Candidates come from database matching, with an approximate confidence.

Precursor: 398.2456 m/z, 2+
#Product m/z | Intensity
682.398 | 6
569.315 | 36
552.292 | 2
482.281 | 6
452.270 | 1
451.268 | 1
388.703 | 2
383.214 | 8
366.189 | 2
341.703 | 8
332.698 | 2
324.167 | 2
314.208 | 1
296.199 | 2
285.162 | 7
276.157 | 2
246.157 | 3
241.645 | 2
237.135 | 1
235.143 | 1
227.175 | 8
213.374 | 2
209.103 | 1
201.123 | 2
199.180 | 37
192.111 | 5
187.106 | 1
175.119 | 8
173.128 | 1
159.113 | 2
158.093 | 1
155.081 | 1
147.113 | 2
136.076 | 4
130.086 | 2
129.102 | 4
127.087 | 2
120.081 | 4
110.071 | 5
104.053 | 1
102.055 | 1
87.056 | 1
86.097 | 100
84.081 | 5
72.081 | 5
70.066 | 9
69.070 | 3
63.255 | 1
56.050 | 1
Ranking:
1) ILSVHAR | 99%
PTMs: none; Theoretical neutral mass: 794.4763 Da; Explained intensity: 83%; Cleavages seen: 6 of 6; Measured neutral mass: 794.477 Da
Fragment ions: immonium V = 72.081, immonium L/I = 86.097, immonium H = 110.071, y1-NH3 = 158.093, internal-SV-CO = 159.113, internal-LS-CO = 173.128, y1 = 175.119, internal-SV = 187.106, a2 = 199.180, internal-LS = 201.123, internal-HA = 209.103, b2 = 227.175, internal-VH = 237.135, y4^2 = 241.645, y2 = 246.157, y5-H2O^2 = 276.157, y5^2 = 285.162, b3-H2O = 296.199, b3 = 314.208, internal-SVH = 324.167, y6-H2O^2 = 332.698, y6^2 = 341.703, y3-NH3 = 366.189, y3 = 383.214, y4 = 482.281, y5-NH3 = 552.292, y5 = 569.315, y6 = 682.398

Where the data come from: Source species: Maribacter sp. MAR_2009_72. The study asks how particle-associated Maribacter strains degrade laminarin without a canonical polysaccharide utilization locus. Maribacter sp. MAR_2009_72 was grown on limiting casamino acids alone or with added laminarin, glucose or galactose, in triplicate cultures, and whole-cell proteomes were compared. Conditions of this sample: strain: MAR_2009_72 (DSM 29384); material: cells; medium: HaHa_100V with 0.3 g/L casamino acids; treatment: galactose; dose: 2 g/L; time: harvest at OD600 0.25. Digestion protease: trypsin. Acquired on Q Exactive HF with HCD.